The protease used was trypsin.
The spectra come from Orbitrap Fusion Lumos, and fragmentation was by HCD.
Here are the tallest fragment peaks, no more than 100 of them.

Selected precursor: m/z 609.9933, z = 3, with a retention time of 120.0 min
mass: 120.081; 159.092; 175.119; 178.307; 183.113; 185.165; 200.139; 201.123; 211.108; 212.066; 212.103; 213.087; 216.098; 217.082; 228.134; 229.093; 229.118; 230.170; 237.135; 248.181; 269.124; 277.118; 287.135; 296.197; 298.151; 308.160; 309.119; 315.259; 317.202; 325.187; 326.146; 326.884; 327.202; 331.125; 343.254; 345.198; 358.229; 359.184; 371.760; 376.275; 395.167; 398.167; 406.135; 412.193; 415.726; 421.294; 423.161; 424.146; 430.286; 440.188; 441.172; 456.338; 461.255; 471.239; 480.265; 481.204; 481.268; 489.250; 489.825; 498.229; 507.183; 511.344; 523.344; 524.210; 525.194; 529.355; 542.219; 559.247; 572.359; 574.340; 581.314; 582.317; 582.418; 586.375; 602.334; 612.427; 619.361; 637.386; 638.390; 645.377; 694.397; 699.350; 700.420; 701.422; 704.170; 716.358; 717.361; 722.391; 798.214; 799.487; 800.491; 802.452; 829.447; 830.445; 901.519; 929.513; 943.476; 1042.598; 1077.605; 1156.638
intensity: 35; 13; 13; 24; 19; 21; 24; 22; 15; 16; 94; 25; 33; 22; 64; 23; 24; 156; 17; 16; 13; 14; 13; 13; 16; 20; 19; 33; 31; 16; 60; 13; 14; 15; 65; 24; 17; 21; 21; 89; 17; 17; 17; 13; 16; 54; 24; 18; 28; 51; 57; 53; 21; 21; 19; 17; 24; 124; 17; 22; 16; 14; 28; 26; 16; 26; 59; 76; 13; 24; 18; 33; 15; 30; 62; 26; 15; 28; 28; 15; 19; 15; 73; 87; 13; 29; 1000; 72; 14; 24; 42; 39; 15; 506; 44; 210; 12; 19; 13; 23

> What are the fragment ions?
y5 559.25
b1 +[+229.1629]-D 345.20
b3 +GS 489.25
b4 +I 602.33
b5 +D 717.36
b6 +L 830.45
b7 +V 929.51
b8 +I 1042.60
b9 +N 1156.64
y2-H2O 216.10
y2-NH3 217.08
y3-NH3 331.13
y5-NH3 542.22
b3-H2O 471.24
b5-H2O 699.35
a1 317.20
a3 461.26
a4 574.34
a6 802.45
a7 901.52
internal SI-H2O 183.11
internal IN-CO 200.14
internal SI 201.12
internal PN 212.10
internal IN 228.13
internal NN 229.09
internal ID 229.12
internal NLP 325.19
internal PNN 326.15
internal VIN 327.20
internal PNNN 440.19
intact tag 230.17

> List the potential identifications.
[+229.1629]-DGSIDLVINLPNNNT
Confidence in the match: 99%
Also possible: none in contention